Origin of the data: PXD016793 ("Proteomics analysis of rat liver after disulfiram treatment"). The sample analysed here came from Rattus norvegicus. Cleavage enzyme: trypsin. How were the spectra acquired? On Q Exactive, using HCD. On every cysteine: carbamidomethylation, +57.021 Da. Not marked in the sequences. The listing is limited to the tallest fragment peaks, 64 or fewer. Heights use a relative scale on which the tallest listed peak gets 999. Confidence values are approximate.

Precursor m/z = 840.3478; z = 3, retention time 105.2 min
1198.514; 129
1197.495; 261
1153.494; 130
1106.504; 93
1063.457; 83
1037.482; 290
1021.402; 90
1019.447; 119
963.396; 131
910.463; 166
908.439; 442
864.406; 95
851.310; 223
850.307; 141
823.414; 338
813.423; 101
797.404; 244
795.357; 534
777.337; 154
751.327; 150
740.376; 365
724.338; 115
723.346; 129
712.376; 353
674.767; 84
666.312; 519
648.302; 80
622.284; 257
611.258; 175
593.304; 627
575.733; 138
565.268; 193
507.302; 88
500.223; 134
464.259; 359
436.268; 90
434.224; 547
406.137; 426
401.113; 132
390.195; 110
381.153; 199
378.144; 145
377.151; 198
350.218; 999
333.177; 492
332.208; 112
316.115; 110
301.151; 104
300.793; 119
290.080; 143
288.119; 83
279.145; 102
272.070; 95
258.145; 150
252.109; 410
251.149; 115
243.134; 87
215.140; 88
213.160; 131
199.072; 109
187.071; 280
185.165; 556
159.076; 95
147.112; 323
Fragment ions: -
Proposed peptide: no peptide assigned